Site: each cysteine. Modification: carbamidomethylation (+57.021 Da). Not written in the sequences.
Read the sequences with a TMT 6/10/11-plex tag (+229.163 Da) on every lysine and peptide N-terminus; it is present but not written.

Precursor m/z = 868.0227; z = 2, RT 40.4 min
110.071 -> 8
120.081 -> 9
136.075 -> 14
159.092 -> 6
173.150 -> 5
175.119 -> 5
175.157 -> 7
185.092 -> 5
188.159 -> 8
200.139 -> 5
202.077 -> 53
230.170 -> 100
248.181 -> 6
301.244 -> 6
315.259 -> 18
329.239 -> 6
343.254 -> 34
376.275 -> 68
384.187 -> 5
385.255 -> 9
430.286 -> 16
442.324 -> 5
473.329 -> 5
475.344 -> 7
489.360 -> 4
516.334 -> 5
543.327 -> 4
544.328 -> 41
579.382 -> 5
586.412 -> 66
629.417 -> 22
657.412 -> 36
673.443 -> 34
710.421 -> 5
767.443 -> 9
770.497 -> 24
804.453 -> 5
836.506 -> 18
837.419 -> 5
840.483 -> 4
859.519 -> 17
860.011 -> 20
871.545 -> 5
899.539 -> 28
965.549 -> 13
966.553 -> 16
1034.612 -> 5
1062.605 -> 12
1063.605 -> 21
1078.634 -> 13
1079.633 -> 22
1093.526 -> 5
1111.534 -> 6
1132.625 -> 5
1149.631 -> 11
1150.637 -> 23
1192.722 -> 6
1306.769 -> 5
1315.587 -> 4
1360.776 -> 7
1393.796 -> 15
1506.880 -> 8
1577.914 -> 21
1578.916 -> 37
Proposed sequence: LSNIIEYSPIK [almost certain, 99%]
Formula: C75[13C]8H137N15[15N]2O22
Intensity explained: 58%
Backbone bonds with an ion: 10 of 10
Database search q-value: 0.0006
From protein: DNA primase (dnaG, A0A411DQK6)
Precursor neutral mass: 1734.031 Da
Marked peaks:
| m/z | ion |
|---|---|
| 376.28 | y1+ |
| 489.36 | y2+ |
| 586.41 | y3+ |
| 673.44 | y4+ |
| 836.51 | y5+ |
| 965.55 | y6+ |
| 1078.63 | y7+ |
| 343.25 | b1+ |
| 430.29 | b2+ |
| 544.33 | b3+ |
| 657.41 | b4+ |
| 770.50 | b5+ |
| 899.54 | b6+ |
| 1062.61 | b7+ |
| 1149.63 | b8+ |
| 315.26 | a1+ |
| 516.33 | a3+ |
| 629.42 | a4+ |
| 871.55 | a6+ |
| 1034.61 | a7+ |
| 185.09 | int(SP) |
| 136.08 | imm. Y |
| 230.17 | whole tag |

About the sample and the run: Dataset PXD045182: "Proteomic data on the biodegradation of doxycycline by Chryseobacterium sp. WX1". The sample was prepared from Chryseobacterium sp. P567. Sample conditions: strain: WX1; material: cells; time: 24 h; medium: doxycycline degradation medium. Enzymatic digestion was performed using trypsin. How were the spectra acquired? On Orbitrap Exploris 480, using HCD.